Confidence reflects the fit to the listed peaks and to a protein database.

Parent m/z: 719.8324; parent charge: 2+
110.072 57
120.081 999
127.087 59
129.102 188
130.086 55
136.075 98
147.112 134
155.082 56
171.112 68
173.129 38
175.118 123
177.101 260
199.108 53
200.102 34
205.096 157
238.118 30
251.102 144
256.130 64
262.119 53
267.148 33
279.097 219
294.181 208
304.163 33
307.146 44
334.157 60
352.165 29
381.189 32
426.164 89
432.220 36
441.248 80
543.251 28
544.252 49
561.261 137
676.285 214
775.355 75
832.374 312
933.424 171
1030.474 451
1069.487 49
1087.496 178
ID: GFFGPTGVDEQER (high, 99%)
Calculated mass: 1437.6525 Da
Intensity explained: 71%
Bond coverage: 11 of 12
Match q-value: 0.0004
Observed mass: 1437.650 Da
Residues whose order the peaks leave open: G1-F2
Peak assignments:
| m/z | ion |
|---|---|
| 175.118 | y1 |
| 304.163 | y2 |
| 432.220 | y3 |
| 561.261 | y4 |
| 676.285 | y5 |
| 775.355 | y6 |
| 832.374 | y7 |
| 933.424 | y8 |
| 1030.474 | y9 |
| 1087.496 | y10 |
| 544.252 | y10²⁺ |
| 205.096 | b2 |
| 352.165 | b3 |
| 543.251 | y4-H2O |
| 1069.487 | y10-H2O |
| 334.157 | b3-H2O |
| 177.101 | a2 |
| 127.087 | GP-CO internal |
| 155.082 | GP internal |
| 171.112 | PT-CO internal |
| 199.108 | PT internal |
| 238.118 | GPT-H2O internal |
| 256.130 | GPT internal |
| 120.081 | imm F |

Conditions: Peptides were generated by digestion with trypsin. MS/MS acquired on Q Exactive. Fragment m/z values are singly charged equivalents where a charge could be assigned, and as recorded otherwise.